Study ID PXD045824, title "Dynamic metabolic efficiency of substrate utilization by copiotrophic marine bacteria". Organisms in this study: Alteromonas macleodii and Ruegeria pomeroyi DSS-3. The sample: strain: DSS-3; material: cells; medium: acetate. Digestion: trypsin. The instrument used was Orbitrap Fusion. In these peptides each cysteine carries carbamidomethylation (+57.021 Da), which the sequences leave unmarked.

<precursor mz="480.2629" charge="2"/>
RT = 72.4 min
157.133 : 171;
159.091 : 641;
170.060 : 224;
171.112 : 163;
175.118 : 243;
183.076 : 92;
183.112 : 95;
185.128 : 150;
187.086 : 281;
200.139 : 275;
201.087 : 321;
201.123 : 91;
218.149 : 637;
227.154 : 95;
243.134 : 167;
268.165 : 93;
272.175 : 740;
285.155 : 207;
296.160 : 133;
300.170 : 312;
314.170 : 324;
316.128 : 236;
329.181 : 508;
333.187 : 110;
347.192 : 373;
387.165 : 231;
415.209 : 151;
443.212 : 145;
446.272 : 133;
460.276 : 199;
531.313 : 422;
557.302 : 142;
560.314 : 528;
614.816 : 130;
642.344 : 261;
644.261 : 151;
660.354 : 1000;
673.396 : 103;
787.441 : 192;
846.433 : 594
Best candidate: IWEAIEAK - secure
Modified residues: none; Molecular formula: C45H70N10O13; Calculated mass: 958.5124 Da; Precursor error: -1.2 ppm; Backbone bonds with an ion: 6 of 7; Protein: Glutathione synthetase (gshB, Q5LWE1); Protein's organism: Ruegeria pomeroyi; Residues whose order the peaks leave open: A7-K8
Peak identities:
157.133 : 171 = internal-AI-CO;
159.091 : 641 = imm. W;
170.060 : 224 = none;
171.112 : 163 = none;
175.118 : 243 = none;
183.076 : 92 = internal-EA-H2O;
183.112 : 95 = none;
185.128 : 150 = internal-AI;
187.086 : 281 = none;
200.139 : 275 = y2-H2O;
201.087 : 321 = internal-EA;
201.123 : 91 = y2-NH3;
218.149 : 637 = y2;
227.154 : 95 = none;
243.134 : 167 = internal-IE;
268.165 : 93 = none;
272.175 : 740 = a2;
285.155 : 207 = none;
296.160 : 133 = internal-EAI-H2O;
300.170 : 312 = b2;
314.170 : 324 = internal-EAI;
316.128 : 236 = internal-WE;
329.181 : 508 = y3-H2O;
333.187 : 110 = none;
347.192 : 373 = y3;
387.165 : 231 = internal-WEA;
415.209 : 151 = y7-NH3^2;
443.212 : 145 = internal-EAIE;
446.272 : 133 = none;
460.276 : 199 = y4;
531.313 : 422 = y5;
557.302 : 142 = none;
560.314 : 528 = none;
614.816 : 130 = none;
642.344 : 261 = y6-H2O;
644.261 : 151 = none;
660.354 : 1000 = y6;
673.396 : 103 = none;
787.441 : 192 = none;
846.433 : 594 = y7